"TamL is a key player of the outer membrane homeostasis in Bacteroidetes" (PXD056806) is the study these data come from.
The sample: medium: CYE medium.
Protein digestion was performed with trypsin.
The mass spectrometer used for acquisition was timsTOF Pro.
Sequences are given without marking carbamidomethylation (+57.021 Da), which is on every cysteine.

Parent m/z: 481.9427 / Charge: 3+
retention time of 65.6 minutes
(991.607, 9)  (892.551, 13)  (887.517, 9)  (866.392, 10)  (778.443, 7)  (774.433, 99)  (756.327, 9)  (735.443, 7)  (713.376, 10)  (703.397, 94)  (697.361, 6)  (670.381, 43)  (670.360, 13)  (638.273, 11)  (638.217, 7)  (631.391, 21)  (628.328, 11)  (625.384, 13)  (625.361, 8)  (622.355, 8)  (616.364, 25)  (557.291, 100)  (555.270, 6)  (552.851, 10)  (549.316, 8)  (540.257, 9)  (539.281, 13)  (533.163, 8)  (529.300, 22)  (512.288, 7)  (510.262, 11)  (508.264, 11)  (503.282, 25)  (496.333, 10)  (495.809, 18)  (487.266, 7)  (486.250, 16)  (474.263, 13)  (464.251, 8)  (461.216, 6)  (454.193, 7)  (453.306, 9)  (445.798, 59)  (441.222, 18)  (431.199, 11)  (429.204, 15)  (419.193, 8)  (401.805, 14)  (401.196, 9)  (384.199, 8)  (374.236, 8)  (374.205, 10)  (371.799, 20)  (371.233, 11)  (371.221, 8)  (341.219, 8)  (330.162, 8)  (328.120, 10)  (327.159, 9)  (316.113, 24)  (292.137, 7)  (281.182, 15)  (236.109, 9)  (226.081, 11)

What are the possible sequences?
KIEDAIASLENIK
Est. probability: 99%

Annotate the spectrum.
316.113  int. EDA
330.162  int. SLE
374.236  y3
486.250  b4
503.282  y4
529.300  a5
539.281  b5-H2O
557.291  b5
616.364  y5
670.381  b6
703.397  y6
774.433  y7
887.517  y8

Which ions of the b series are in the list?
b4, b5 and b6.

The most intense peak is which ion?
m/z 557.291 is labelled b5, which refers to the first 5 residues (KIEDA), charge 1+.

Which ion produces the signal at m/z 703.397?
At m/z 703.397 the ion is y6, which denotes the last 6 residues (SLENIK), charge 1+.